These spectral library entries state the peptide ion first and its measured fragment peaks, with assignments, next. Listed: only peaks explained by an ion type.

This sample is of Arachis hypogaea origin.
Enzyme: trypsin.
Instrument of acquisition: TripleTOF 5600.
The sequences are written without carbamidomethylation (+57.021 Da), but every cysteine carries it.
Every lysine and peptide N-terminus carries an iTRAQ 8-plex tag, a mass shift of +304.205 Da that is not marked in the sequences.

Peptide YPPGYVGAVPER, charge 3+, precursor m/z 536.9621
(175.117,535) "y1" / (252.132,169) "internal PPG" /
(305.214,235) "cleaved tag" / (384.189,448) "y3-NH3" /
(440.280,302) "a1" / (468.277,999) "b1" /
(628.338,418) "y6" / (719.403,118) "b4" /
(727.412,233) "y7" / (947.497,141) "y9" /
(1044.541,122) "y10"
How sure: 0.99

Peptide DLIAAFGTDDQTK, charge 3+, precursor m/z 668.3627
(305.215,351) "cleaved tag" / (420.241,999) "b1" /
(451.314,977) "y1" / (533.320,562) "b2" /
(552.362,350) "y2" / (646.412,446) "b3" /
(663.407,164) "y3-NH3" / (680.428,146) "y3" /
(717.446,349) "b4" / (788.491,407) "b5"
How sure: 0.99

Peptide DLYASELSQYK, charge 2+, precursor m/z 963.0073
(420.235,999) "b1" / (451.313,487) "y1" /
(533.333,227) "b2" / (668.401,189) "a3" /
(696.397,305) "b3" / (767.411,284) "b4" /
(836.455,176) "b5-H2O" / (854.454,260) "b5" /
(942.565,221) "y5" / (954.530,180) "precursor-NH3^2" /
(983.491,367) "b6" / (1096.581,281) "b7" /
(1158.642,181) "y7" / (1183.622,141) "b8" /
(1293.676,255) "b9-H2O" / (1474.730,207) "b10"
How sure: 0.99

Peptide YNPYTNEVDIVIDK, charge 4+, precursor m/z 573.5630
(136.074,131) "imm. Y" / (201.123,89) "internal EV-CO" /
(216.096,83) "internal TN" / (229.117,60) "internal EV" /
(244.092,70) "internal NE" / (328.190,31) "internal VDI" /
(345.141,56) "internal TNE" / (440.287,74) "a1" /
(451.318,534) "y1" / (458.189,46) "internal NEVD" /
(468.273,316) "b1" / (554.330,75) "a2" /
(566.348,520) "y2" / (582.319,999) "b2" /
(605.259,45) "internal PYTNE" / (679.367,37) "b3" /
(679.430,312) "y3" / (778.511,33) "y4" /
(842.435,100) "b4" / (943.501,41) "b5" /
(1057.539,30) "b6" / (1168.546,41) "b7-H2O" /
(1400.672,46) "b9"
How sure: 0.99